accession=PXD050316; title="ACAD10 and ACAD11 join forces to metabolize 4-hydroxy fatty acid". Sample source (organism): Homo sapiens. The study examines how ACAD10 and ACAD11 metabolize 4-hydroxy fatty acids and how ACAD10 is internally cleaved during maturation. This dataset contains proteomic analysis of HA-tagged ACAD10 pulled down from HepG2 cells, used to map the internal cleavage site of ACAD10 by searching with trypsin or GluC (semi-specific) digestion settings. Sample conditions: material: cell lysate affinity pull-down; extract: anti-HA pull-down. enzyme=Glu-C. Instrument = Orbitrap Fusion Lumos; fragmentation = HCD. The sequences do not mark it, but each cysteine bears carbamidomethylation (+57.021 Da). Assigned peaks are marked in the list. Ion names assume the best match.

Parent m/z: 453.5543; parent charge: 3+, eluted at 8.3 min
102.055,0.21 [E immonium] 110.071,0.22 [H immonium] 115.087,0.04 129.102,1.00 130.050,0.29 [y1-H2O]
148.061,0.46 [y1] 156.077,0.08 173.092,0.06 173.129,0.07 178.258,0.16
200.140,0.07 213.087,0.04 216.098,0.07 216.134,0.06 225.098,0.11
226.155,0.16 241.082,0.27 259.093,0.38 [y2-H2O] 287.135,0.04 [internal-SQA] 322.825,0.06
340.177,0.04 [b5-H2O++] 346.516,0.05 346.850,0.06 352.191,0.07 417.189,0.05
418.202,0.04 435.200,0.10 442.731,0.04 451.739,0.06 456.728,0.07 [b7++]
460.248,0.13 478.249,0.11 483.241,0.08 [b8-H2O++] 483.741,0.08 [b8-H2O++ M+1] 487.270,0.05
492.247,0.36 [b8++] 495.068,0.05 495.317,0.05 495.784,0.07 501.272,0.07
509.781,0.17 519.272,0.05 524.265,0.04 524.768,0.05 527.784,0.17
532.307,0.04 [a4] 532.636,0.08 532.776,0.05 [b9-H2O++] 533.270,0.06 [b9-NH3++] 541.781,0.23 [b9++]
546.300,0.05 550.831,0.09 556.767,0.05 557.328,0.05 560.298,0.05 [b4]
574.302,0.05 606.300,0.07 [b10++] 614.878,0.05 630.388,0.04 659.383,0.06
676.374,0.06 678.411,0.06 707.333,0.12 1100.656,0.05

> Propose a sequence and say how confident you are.
M[Oxidation]RQKHSQAVEE
Reliability: 0.98

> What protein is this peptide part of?
Myosin-9 (MYH9, P35579), residues 1190 to 1200.

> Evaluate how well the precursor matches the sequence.
+0.2 ppm, based on a calculated m/z of 453.5542.